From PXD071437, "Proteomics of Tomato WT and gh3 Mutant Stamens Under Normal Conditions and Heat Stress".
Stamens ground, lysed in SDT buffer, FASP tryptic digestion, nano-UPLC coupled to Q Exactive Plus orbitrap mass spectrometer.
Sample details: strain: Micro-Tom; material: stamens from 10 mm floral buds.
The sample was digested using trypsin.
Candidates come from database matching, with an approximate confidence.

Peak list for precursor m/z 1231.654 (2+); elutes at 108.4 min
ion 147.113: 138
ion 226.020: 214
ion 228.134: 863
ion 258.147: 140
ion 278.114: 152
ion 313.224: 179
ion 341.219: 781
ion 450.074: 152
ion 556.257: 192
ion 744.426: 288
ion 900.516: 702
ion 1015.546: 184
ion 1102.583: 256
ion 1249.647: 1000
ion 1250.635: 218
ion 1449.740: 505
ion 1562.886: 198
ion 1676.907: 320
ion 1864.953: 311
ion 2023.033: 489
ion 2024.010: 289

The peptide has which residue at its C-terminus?
Lysine (K).

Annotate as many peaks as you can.
147.113 is y1 | 228.134 is b3 | 258.147 is y2-H2O | 313.224 is a4 | 341.219 is b4 | 744.426 is y6 | 900.516 is y8 | 1015.546 is y9 | 1102.583 is y10 | 1249.647 is y11 | 1676.907 is y16 | 1864.953 is y18 | 2023.033 is y20

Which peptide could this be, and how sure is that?
1) AGVLVGTGMGGLTVFSDGVQNLIEK - firm, 99%

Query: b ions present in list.
b3 and b4.

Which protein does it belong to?
3-oxoacyl-[acyl-carrier-protein] synthase I, chloroplastic (LOC101267959, A0A3Q7F246), residues 157 to 181.

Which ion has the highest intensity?
The signal at m/z 1249.647 is annotated y11: the last 11 residues (FSDGVQNLIEK), charge 1+.